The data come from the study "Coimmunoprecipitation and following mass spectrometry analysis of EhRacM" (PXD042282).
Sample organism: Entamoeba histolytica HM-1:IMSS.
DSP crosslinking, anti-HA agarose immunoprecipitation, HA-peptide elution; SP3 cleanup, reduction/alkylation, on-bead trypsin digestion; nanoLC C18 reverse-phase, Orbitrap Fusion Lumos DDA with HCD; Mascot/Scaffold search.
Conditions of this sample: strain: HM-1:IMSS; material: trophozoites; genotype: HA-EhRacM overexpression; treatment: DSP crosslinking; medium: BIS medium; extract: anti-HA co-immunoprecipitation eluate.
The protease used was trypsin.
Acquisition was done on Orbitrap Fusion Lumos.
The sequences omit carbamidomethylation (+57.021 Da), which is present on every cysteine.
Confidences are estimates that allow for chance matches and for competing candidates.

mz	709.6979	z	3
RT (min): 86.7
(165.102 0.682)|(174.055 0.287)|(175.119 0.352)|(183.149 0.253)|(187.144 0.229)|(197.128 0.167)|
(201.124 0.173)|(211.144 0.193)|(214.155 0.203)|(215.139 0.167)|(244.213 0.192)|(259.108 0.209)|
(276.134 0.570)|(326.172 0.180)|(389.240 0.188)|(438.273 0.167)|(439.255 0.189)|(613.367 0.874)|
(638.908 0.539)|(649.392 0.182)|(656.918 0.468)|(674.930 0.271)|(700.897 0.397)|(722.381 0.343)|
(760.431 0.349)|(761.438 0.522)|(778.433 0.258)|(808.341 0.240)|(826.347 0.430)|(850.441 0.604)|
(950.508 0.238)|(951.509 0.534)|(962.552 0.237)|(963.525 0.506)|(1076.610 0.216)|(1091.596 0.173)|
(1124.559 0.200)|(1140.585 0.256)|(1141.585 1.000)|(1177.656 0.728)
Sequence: LDNCHSVPLEALEFIIEK
Match confidence: 0.90
PTMs: only the fixed ones
Protein's organism: Entamoeba histolytica
Neutral mass: 2126.072 Da
Order not shown by the fragments: L1-S6, P8-L9, A11-L12, F14-I15, I16-K18
Ions assigned: 201.12 (a2); 389.24 (y3); 649.39 (y5); 700.90 (y12^2+); 760.43 (y6-18); 778.43 (y6); 808.34 (b7-18); 826.35 (b7); 962.55 (y8); 1091.60 (y9)
Probable co-eluting peptide: QLTLIQTIFGER (2+, m/z 709.90): 175.12 (y1); 722.38 (y6); 850.44 (y7); 963.53 (y8); 1076.61 (y9); 1177.66 (y10)